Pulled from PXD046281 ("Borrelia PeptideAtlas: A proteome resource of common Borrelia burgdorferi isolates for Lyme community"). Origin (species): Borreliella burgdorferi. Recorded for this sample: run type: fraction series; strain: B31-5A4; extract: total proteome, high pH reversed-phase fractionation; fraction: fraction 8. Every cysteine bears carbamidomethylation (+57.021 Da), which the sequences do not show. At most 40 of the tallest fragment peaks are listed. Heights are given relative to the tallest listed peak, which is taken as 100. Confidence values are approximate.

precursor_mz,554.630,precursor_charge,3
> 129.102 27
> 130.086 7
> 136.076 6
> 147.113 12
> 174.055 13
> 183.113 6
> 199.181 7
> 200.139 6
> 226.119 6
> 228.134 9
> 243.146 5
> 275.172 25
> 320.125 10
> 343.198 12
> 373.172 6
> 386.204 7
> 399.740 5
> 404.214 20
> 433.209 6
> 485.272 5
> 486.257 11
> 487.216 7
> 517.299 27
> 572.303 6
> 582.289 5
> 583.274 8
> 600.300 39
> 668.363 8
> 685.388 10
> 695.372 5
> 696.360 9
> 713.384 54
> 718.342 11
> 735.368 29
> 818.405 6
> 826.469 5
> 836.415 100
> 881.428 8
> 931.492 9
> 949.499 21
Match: no confident match
Observed mass: 1660.868 Da